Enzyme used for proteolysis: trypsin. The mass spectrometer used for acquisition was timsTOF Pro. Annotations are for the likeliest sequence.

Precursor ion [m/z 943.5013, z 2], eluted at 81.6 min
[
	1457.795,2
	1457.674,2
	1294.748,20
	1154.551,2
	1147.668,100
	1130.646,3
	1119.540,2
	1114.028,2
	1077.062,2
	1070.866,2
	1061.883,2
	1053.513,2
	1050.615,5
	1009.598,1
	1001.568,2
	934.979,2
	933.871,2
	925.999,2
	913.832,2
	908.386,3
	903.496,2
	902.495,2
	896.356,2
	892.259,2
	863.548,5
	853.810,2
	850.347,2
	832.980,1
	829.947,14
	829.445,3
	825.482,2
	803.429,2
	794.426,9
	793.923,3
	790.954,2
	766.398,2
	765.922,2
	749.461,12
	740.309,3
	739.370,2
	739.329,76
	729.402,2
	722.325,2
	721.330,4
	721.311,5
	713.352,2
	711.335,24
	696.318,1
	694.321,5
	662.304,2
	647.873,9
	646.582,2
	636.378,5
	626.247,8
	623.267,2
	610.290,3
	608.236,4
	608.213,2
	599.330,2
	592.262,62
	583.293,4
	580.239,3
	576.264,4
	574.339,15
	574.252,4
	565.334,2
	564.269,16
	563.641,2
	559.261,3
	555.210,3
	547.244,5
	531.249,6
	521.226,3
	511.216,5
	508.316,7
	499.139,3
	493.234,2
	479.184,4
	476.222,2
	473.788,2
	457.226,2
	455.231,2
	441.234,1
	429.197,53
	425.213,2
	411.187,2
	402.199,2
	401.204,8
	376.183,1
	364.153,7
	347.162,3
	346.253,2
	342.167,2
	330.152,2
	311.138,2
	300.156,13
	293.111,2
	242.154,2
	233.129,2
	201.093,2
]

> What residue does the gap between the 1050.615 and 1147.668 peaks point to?
Gap 97.053: proline (P), residue mass 97.053.

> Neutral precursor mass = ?
Using (m/z − 1.00728) × 2, the mass is 1884.988 Da.

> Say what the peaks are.
int Q(deam)Y 293.111; b3 300.156; int YF 311.138; int AQ(deam)Y 364.153; a4 401.204; b4-H2O 411.187; b4 429.197; y8-NH3++ 473.788; y4 508.316; int AQ(deam)YF 511.216; a5 564.269; y10-H2O++ 565.334; b5-H2O 574.252; y10++ 574.339; b5 592.262; y5 636.378; y11++ 647.873; a6 711.335; b6-H2O 721.311; y12++ 729.402; b6 739.329; y6 749.461; y13++ 793.923; y14++ 829.445; p-NH3++ 934.979; y9 1050.615; b10-H2O 1119.540; y10-NH3 1130.646; y10 1147.668; y11 1294.748; y12 1457.795

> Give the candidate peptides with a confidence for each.
DLAQ(deam)YFPSTILQYVVK
Estimated confidence: 99%
Other contenders: none in contention

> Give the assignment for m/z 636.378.
It is y5 at m/z 636.378: the last 5 residues (QYVVK), charge 1+.